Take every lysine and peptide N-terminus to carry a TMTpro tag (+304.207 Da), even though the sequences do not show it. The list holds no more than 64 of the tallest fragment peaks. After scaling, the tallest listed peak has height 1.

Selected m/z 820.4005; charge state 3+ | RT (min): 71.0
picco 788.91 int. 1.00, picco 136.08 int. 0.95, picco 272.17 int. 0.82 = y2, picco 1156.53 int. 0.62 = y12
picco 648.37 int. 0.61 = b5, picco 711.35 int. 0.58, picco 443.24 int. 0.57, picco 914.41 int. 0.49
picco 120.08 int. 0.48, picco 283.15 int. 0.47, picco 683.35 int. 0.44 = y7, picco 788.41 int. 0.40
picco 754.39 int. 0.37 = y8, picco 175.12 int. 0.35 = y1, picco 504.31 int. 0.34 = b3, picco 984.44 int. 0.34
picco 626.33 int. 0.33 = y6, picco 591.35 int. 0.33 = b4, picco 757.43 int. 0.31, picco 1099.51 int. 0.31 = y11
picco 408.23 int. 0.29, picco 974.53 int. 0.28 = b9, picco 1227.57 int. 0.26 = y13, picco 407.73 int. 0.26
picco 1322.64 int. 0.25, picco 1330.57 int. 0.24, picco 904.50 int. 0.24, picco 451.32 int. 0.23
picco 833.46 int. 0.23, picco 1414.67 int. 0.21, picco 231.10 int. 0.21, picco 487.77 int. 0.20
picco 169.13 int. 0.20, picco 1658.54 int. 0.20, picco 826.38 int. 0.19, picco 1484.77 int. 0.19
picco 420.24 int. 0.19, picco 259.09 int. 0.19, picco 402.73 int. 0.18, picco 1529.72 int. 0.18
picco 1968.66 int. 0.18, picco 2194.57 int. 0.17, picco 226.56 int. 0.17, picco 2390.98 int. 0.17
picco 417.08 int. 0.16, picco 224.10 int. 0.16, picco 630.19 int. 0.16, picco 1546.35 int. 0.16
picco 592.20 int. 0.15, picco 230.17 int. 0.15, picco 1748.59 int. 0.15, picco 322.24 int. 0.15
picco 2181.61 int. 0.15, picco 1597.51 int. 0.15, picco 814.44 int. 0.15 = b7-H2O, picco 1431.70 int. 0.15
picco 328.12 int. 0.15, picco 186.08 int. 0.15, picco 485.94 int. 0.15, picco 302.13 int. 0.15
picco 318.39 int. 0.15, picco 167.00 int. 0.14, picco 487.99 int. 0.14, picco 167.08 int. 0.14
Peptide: GAASGPSAAEEAGSEEAGPAGEPR
Confidence: secure
PTMs: only the fixed ones
Bond coverage: 12 of 23
Source protein: Potassium/sodium hyperpolarization-activated cyclic nucleotide-gated channel 2 (Hcn2, O88703)
Organism: Mus musculus
Precursor neutral mass: 2458.180 Da
Order not fixed by the main ion series: G1-A3, P6-A9, S14-E16, P19-E22

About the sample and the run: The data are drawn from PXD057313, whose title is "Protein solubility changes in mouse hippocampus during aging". The biological material was derived from Mus musculus. Recorded for this sample: run type: fraction series; material: hippocampus; fraction: 7. Digest: trypsin. Recorded with HCD fragmentation (instrument: Orbitrap Exploris 480).